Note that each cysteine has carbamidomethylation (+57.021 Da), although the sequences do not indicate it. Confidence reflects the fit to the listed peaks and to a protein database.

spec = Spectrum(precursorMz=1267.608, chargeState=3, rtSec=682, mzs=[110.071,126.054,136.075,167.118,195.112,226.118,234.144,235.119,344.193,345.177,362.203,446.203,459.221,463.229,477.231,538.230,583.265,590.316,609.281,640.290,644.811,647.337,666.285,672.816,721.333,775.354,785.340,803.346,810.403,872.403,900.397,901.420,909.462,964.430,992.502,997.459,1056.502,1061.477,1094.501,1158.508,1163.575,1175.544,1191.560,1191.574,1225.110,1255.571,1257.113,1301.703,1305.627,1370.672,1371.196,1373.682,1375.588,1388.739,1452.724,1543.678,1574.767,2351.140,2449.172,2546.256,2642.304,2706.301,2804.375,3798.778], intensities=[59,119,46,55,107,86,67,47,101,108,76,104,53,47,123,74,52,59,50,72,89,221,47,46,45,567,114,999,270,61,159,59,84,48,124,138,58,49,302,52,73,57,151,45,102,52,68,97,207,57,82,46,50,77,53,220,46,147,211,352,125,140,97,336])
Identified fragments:
m/z 110.071: imm. H
m/z 136.075: imm. Y
m/z 167.118: internal-PP-CO
m/z 195.112: internal-PP
m/z 226.118: internal-PQ
m/z 234.144: y2
m/z 235.119: internal-HP
m/z 344.193: y3-H2O
m/z 345.177: y3-NH3
m/z 362.203: y3
m/z 446.203: b4
m/z 459.221: y4-H2O
m/z 477.231: y4
m/z 583.265: internal-PQYGH
m/z 590.316: y5
m/z 644.811: b12(2+)
m/z 647.337: y6
m/z 666.285: b6
m/z 775.354: a7
m/z 785.340: b7-H2O
m/z 803.346: b7
m/z 810.403: y7
m/z 872.403: a8
m/z 900.397: b8
m/z 909.462: y8
m/z 992.502: y9-CH4SO
m/z 997.459: b9
m/z 1056.502: y9
m/z 1094.501: b10
m/z 1191.560: b11
m/z 1225.110: y23-CH4SO(2+)
m/z 1257.113: y23(2+)
m/z 1301.703: y12-CH4SO
m/z 1305.627: y24(2+)
m/z 1388.739: y13-CH4SO
m/z 1452.724: y13
m/z 2546.256: y24-CH4SO
m/z 2804.375: y26
Leading candidate: YGPQYGHPPPPPPPPEYGPHADSPVLM(ox)VYGLDQSK - 0.99
Chemical formula: C176H250N42O51S
Theoretical neutral mass: 3799.7981 Da
Share of listed intensity explained: 70%
Backbone bonds with an ion: 17 of 34
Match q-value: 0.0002
Observed mass: 3799.802 Da

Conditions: Protease for the digest: trypsin. MS used: Orbitrap Fusion Lumos.